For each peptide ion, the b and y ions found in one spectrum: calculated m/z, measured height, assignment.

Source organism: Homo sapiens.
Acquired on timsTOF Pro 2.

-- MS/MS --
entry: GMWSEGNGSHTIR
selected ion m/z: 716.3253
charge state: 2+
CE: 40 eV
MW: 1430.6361
#,m/z,int,assignment
1,1243.581,438,y11
2,1057.502,1000,y10
3,1043.400,133,b10
4,970.470,250,y9
5,841.427,892,y8
6,819.309,19,b8
7,784.406,461,y7
8,670.363,313,y6
9,613.342,340,y5
10,591.223,120,b5
11,526.310,125,y4
12,462.181,188,b4
13,389.251,328,y3
14,375.149,285,b3
15,288.203,165,y2
16,175.119,243,y1

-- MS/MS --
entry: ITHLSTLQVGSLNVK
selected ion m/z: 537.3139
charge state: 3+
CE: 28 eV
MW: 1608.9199
#,m/z,int,assignment
1,894.504,1000,b8
2,844.489,314,y8
3,766.446,387,b7
4,716.430,784,y7
5,653.362,876,b6
6,617.362,552,y6
7,560.340,330,y5
8,552.314,639,b5
9,497.290,742,b9^2
10,473.308,598,y4
11,465.282,474,b4
12,360.224,289,y3
13,352.198,711,b3

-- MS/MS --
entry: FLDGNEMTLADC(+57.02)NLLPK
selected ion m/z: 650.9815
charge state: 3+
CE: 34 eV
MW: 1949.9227
#,m/z,int,assignment
1,1043.555,577,y9
2,930.471,362,y8
3,859.434,295,y7
4,744.407,396,y6
5,676.294,1000,b6
6,584.377,597,y5
7,547.251,691,b5